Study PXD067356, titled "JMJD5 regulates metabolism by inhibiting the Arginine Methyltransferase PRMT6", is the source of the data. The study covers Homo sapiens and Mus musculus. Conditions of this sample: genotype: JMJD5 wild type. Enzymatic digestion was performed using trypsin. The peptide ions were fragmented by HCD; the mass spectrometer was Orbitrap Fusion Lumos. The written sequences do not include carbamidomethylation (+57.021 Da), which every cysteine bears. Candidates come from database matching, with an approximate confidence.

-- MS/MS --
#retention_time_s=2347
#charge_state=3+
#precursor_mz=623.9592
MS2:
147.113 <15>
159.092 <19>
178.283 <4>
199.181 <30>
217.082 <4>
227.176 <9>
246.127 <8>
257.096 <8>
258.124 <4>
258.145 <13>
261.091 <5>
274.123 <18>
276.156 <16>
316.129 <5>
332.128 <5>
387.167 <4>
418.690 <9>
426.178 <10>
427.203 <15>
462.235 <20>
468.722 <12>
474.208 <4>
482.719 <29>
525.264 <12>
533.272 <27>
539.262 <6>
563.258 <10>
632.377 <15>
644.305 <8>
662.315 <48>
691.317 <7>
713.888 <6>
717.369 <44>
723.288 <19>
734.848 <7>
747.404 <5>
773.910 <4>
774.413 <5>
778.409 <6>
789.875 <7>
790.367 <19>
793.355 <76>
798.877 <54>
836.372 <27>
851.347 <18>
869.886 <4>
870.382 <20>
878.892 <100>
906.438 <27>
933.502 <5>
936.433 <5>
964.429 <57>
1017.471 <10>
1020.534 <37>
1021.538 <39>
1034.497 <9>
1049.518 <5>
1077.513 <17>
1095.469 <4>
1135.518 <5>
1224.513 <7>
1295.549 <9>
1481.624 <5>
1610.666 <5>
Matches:
  ICQRYDQLMEAWEK	very high, 99%
Chemical formula: C81H124N22O25S2
Calculated mass: 1868.8549 Da
Bond coverage: 11 of 13
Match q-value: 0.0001
Precursor neutral mass: 1868.856 Da
Explained peaks: y(1) (147.113) | immonium W (159.092) | a(2) (246.127) | int. AW (258.124) | y(2)-H2O (258.145) | int. ME (261.091) | b(2) (274.123) | y(2) (276.156) | int. WE (316.129) | int. MEA (332.128) | int. EAW (387.167) | b(6)²⁺ (418.690) | y(3) (462.235) | b(7)-NH3²⁺ (474.208) | b(7)²⁺ (482.719) | y(4) (533.272) | b(8)²⁺ (539.262) | int. QRYD (563.258) | y(5)-H2O (644.305) | y(5) (662.315) | y(11)²⁺ (734.848) | y(12)-H2O²⁺ (789.875) | y(12)-NH3²⁺ (790.367) | y(6) (793.355) | y(12)²⁺ (798.877) | b(6) (836.372) | y(13)-H2O²⁺ (869.886) | y(13)-NH3²⁺ (870.382) | y(13)²⁺ (878.892) | y(7) (906.438) | a(7) (936.433) | b(7) (964.429) | y(8)-NH3 (1017.471) | y(8) (1034.497) | a(8) (1049.518) | b(8) (1077.513)